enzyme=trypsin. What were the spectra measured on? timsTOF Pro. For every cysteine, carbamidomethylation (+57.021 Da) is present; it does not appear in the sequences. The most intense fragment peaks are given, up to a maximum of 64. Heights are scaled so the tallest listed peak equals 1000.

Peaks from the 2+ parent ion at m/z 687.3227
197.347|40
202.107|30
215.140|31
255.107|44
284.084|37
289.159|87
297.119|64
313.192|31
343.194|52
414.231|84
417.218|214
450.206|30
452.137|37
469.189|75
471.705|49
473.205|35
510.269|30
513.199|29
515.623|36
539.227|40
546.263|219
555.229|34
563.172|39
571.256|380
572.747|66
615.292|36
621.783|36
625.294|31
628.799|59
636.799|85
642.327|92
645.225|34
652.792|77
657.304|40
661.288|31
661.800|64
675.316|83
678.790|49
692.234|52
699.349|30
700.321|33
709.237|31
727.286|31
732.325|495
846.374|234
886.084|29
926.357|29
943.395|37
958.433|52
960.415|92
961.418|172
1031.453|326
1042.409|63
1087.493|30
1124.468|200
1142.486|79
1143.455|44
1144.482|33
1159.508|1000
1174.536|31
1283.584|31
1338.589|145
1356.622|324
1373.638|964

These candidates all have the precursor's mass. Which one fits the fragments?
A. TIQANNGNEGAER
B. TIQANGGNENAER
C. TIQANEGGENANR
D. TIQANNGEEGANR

Answer: D, TIQANNGEEGANR.

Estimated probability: 99%
Fragment assignments:
289.159	y2
417.218	y4
546.263	y5
675.316	y6
732.325	y7
846.374	y8
960.415	y9
1031.453	y10
1159.508	y11
636.799	y12++
215.140	b2
343.194	b3
414.231	b4
642.327	b6
699.349	b7
657.304	y6-H2O
943.395	y9-NH3
471.705	y9-H2O++
1142.486	y11-NH3
571.256	y11-H2O++
510.269	b5-H2O
625.294	b6-NH3
1373.638	prec